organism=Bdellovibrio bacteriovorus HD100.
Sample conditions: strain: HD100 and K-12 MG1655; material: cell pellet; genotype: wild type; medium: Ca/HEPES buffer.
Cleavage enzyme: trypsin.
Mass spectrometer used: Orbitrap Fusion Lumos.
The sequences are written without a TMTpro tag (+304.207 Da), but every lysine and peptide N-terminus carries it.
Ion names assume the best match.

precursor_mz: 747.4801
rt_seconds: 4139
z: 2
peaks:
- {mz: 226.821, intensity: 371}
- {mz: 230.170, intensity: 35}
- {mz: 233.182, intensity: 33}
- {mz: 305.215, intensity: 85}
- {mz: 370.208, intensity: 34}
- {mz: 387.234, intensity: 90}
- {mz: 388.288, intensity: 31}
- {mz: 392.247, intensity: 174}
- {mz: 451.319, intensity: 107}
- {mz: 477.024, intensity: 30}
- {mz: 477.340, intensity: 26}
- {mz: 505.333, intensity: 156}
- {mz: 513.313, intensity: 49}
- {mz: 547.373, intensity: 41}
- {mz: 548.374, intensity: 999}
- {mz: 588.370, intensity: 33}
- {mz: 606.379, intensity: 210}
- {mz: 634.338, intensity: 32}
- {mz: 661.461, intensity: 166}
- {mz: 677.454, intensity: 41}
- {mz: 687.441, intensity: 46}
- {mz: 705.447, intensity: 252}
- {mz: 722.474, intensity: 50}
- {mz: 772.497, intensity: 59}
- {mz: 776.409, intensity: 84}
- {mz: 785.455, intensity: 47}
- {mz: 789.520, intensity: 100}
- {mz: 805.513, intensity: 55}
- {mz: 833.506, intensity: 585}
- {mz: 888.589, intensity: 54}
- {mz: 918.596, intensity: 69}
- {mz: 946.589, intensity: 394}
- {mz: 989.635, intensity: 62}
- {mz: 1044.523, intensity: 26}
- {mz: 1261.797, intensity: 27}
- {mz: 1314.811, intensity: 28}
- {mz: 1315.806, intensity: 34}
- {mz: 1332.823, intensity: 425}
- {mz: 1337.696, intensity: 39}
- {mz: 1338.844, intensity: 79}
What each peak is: 451.319 -> y1 | 548.374 -> y2 | 661.461 -> y3 | 789.520 -> y4 | 888.589 -> y5 | 989.635 -> y6 | 392.247 -> b1 | 505.333 -> b2 | 606.379 -> b3 | 705.447 -> b4 | 833.506 -> b5 | 946.589 -> b6 | 772.497 -> y4-NH3 | 588.370 -> b3-H2O | 687.441 -> b4-H2O | 477.340 -> a2 | 677.454 -> a4 | 805.513 -> a5 | 918.596 -> a6 | 305.215 -> cleaved tag
Best match: SITVQLPK (0.99)
Modified residues: only the fixed ones; Chemical formula: C56[13C]14H122N12[15N]4O18; Calculated mass: 1492.9474 Da; Precursor error: -1.2 ppm; Share of listed intensity explained: 70%; Bonds covered: 7 of 7; Species: Bdellovibrio bacteriovorus; Precursor neutral mass: 1492.946 Da; Order not fixed by the main ion series: none